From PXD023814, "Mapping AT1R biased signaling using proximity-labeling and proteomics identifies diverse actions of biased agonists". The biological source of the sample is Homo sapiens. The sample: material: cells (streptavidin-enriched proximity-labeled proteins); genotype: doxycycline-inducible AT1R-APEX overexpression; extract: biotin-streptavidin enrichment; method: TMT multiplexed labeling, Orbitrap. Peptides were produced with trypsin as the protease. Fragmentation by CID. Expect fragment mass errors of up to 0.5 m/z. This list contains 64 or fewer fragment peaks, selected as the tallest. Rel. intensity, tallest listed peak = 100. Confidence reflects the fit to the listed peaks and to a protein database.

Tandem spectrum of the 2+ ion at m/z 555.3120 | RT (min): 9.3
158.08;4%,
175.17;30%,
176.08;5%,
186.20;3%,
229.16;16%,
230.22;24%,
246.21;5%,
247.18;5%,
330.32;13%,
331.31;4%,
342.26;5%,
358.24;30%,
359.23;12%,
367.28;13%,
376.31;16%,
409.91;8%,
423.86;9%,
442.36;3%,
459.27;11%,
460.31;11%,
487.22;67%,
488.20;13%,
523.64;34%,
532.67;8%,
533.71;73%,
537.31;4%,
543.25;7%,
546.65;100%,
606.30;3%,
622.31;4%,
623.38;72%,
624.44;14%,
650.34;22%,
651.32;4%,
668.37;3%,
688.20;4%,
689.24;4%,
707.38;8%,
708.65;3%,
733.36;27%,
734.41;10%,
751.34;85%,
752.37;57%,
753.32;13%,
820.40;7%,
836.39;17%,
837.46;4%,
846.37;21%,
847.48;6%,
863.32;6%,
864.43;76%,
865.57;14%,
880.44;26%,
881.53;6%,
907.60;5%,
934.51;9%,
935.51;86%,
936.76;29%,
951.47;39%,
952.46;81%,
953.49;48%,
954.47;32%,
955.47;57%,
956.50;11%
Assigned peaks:
ion	m/z
y1	175.17
y2	246.21
y3	359.23
y4	460.31
y5	623.38
y6	752.37
b1	358.24
b2	487.22
b3	650.34
b4	751.34
b5	864.43
b6	935.51
y1-NH3	158.08
y2-NH3	229.16
y3-NH3	342.26
y4-H2O	442.36
y5-NH3	606.30
b4-H2O	733.36
b5-H2O	846.37
a1	330.32
a2	459.27
a3	622.31
a6	907.60
p-H2O 2+	546.65
b2 isotope	488.20
y5 isotope	624.44
b3 isotope	651.32
y6 isotope	753.32
b5 isotope	865.57
Candidate sequences:
1) [TMT6plex]-QEYTIAR - 99%
Mods: a TMT 6/10/11-plex tag on the N-terminus
Molecular formula: C46[13C]4H81N12[15N]O15
Calculated mass: 1108.6080 Da
Share of listed intensity explained: 57%
Bond coverage: 6 of 6
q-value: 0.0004
Protein: Tyrosine-protein kinase transmembrane receptor ROR2 (ROR2, Q01974)
Protein positions: 266-272
Taxon: Homo sapiens